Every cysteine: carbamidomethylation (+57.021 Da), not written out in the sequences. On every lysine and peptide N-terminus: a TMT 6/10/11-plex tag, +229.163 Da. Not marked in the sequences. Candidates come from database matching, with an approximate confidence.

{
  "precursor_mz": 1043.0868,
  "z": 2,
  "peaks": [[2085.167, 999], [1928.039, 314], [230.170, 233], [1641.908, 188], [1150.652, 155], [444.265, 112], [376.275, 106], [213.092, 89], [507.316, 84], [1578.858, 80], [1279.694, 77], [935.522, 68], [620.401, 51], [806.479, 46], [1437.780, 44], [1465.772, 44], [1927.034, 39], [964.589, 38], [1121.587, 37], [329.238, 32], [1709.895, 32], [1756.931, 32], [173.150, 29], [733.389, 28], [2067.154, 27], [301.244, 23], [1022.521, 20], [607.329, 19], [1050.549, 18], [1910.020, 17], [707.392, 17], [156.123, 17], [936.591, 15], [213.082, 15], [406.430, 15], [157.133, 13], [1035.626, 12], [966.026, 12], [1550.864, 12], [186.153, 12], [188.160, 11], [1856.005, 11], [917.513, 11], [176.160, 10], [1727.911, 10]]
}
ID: VDYKADEWLMK
Probability: 99%
Could also be: none
Modifications: only the fixed ones; Formula: C88[13C]12H156N17[15N]3O25S; Intensity explained: 80%; Backbone bonds with an ion: 10 of 10; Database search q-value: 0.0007; Measured neutral mass: 2084.159 Da; Order not shown by the fragments: none
Ion assignments:
* 2085.167 = prec
* 230.170 = whole tag
* 1641.908 = y9
* 1150.652 = b6
* 444.265 = b2
* 376.275 = y1
* 507.316 = y2
* 1578.858 = b9
* 1279.694 = b7
* 935.522 = y5
* 620.401 = y3
* 806.479 = y4
* 1437.780 = a8
* 1465.772 = b8
* 964.589 = b4
* 1121.587 = y7
* 329.238 = b1
* 1709.895 = b10
* 1756.931 = y10
* 733.389 = b8++
* 301.244 = a1
* 607.329 = b3
* 1050.549 = y6
* 707.392 = internal DYKA
* 936.591 = a4
* 1035.626 = b5
* 1550.864 = a9
* 917.513 = y5-H2O

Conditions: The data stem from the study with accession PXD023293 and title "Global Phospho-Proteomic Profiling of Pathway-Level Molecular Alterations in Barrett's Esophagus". Sample source (organism): Homo sapiens. Recorded for this sample: material: esophageal biopsy; multiplexed: Barrett's esophagus, paired adjacent normal and non-Barrett's control biopsies. Proteins were cut into peptides with trypsin. The experiment used Q Exactive HF-X as its mass spectrometer. Note that fragments of known charge are reported as if singly charged.